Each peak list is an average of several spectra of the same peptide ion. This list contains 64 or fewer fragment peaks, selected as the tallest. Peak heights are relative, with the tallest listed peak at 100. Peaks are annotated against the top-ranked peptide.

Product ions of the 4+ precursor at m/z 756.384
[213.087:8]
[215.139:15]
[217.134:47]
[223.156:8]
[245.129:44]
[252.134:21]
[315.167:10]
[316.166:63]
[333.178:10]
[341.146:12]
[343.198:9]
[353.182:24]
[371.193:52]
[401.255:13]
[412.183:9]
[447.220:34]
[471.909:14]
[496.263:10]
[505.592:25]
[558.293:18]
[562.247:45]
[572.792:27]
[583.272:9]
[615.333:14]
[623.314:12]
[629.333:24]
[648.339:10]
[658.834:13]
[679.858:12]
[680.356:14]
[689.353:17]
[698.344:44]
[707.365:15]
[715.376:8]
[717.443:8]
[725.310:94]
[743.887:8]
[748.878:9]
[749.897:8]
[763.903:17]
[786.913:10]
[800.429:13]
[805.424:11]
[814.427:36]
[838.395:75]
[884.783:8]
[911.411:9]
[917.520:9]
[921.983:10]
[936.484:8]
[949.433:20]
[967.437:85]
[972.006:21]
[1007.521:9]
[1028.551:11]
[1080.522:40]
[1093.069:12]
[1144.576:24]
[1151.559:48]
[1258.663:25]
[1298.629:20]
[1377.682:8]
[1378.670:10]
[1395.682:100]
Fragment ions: 1395.682 y12; 725.310 y6; 967.437 y8; 838.395 y7; 316.166 int(PFA); 371.193 b4; 1151.559 y10; 217.134 int(PF-CO); 562.247 y5; 698.344 y12++; 245.129 int(PF); 1080.522 y9; 814.427 b15++; 447.220 y4; 505.592 b14+++; 353.182 b4-H2O; 252.134 b3-H2O; 972.006 b18++; 949.433 y8-H2O; 1298.629 y11; 558.293 int(PFAIE); 689.353 b13++; 680.356 b13-H2O++; 341.146 int(PDQ); 1093.069 b20++; 805.424 b15-H2O++; 1028.551 b19++; 648.339 b18+++; 333.178 y3; 315.167 y3-H2O; 343.198 a4; 412.183 int(PDQA); 911.411 b9; 748.878 b14-H2O++; 583.272 b6; 213.087 int(PD); 884.783 y23+++; 936.484 b17++
Shortlist: {"TPATPDQAEKQPLHIPFAIELYDNEGK": 0.99}
Formula: C136H208N34O44 | Monoisotopic mass: 3021.5084 Da | Intensity explained: 77% | Cleavages seen: 15 of 26 | Protein: Aminopeptidase N (pepN, P04825) | Organism: Escherichia coli | Residues the ladder does not order: T1-T4, P5-D6, Q7-E9, K10-L13, E25-K27

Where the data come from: Sample: Escherichia coli. Fragmentation was carried out by HCD.